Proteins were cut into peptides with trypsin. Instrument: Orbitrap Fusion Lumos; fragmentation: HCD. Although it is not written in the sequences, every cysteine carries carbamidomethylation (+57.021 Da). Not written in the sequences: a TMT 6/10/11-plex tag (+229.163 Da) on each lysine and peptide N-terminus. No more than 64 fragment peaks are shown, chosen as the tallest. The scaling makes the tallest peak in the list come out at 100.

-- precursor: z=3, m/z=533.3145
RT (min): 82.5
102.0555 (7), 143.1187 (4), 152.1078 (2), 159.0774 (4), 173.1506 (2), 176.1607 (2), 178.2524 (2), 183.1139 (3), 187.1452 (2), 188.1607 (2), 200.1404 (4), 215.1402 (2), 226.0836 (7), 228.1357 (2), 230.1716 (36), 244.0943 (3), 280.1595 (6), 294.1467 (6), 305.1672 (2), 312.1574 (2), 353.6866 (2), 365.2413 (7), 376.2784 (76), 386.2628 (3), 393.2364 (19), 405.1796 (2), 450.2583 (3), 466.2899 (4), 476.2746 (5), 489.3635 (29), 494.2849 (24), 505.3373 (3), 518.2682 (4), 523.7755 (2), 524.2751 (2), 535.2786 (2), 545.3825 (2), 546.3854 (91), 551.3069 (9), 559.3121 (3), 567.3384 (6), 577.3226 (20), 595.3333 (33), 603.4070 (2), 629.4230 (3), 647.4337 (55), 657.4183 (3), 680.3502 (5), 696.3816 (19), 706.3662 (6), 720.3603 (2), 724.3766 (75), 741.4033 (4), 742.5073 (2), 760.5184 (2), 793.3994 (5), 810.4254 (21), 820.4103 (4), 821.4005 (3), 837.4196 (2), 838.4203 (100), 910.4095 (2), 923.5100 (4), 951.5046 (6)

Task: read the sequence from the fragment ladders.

The precursor's neutral mass is 1596.922 Da, given m/z 533.3145 and charge 3+.

y ladder from the C-terminus, baseline water + proton = 19.018:
y1 376.2784: +357.2606 = K(+229.16)
y2 489.3635: +113.0851 = L/I
y3 546.3854: +57.0219 = G
y4 647.4337: +101.0483 = T
y5 760.5184: +113.0847 = L/I
Spacing between the final y ion and MH+: 837.41 = a gap, not read here

b series read N-terminus first; origin at a proton (1.007):
b1 393.2364: +392.2291 = Y with the terminal +229.16
b2 494.2849: +101.0485 = T
b3 595.3333: +101.0484 = T
b4 724.3766: +129.0433 = E
b5 838.4203: +114.0437 = N
b6 951.5046: +113.0843 = L/I

The peptide matched here is YTTENLTGLK; its mass is calculated as 1596.913 Da. The ladders do not distinguish L from I.

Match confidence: almost certain, 99%
Labelled peaks:
  102.0555 Imm-E
  159.0774 internal TG
  187.1452 internal LT-28
  200.1404 internal NL-28
  215.1402 internal LT
  226.0836 internal EN-18
  228.1357 internal NL
  230.1716 cleaved tag
  244.0943 internal EN
  365.2413 a1
  376.2784 y1
  393.2364 b1
  466.2899 a2
  476.2746 b2-18
  489.3635 y2
  494.2849 b2
  546.3854 y3
  567.3384 a3
  577.3226 b3-18
  595.3333 b3
  629.4230 y4-18
  647.4337 y4
  696.3816 a4
  706.3662 b4-18
  724.3766 b4
  742.5073 y5-18
  760.5184 y5
  810.4254 a5
  820.4103 b5-18
  821.4005 b5-17
  838.4203 b5
  923.5100 a6
  951.5046 b6